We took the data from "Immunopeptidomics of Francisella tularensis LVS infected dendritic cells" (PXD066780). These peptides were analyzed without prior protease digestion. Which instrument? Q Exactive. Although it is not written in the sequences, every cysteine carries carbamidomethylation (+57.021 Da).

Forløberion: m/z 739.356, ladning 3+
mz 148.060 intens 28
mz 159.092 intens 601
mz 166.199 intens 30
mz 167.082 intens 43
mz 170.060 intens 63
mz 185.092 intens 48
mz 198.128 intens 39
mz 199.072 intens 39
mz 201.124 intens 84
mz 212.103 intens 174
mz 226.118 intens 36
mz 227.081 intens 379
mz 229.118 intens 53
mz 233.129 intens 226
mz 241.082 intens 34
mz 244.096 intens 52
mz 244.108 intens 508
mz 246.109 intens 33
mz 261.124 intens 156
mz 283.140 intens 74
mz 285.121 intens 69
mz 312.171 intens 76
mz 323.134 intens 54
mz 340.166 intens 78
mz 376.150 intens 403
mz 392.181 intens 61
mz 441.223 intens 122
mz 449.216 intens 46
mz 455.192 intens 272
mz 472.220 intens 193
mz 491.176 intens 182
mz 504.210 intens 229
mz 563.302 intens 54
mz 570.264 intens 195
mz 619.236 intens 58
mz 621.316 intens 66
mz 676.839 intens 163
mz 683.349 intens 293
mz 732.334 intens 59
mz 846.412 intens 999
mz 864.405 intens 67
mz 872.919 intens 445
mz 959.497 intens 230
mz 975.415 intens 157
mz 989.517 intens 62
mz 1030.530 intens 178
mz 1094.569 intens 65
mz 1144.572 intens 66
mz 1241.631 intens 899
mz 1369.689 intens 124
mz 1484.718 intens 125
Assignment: WGIDPYDQPNAIYIERHE, probable
Mods: none | Elemental formula: C101H142N26O31 | Intensity explained: 85% | Cleavages seen: 14 of 17 | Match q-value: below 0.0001 | Source protein: Sortilin-related receptor (Sorl1, O88307) | Residues whose order the peaks leave open: W1-G2, I3-D4, P5-Y6
Peak assignments: y6 846.412, y10 1241.631, immonium W 159.092, b2 244.108, y14++ 872.919, int DPY 376.150, y5 683.349, int DQPN 455.192, y7 959.497, int PYDQ 504.210, int PY-CO 233.129, y4 570.264, b4 472.220, int DPYD 491.176, y8 1030.530, int PN 212.103, y11-NH3++ 676.839, b8 975.415, int PY 261.124, y12 1484.718, y11 1369.689, y3 441.223, int ID-CO 201.124, int PNA 283.140, y2 285.121, y14-NH3++ 864.405, y9 1144.572, y10++ 621.316, b6 732.334, int ID 229.118, int QP 226.118, y1 148.060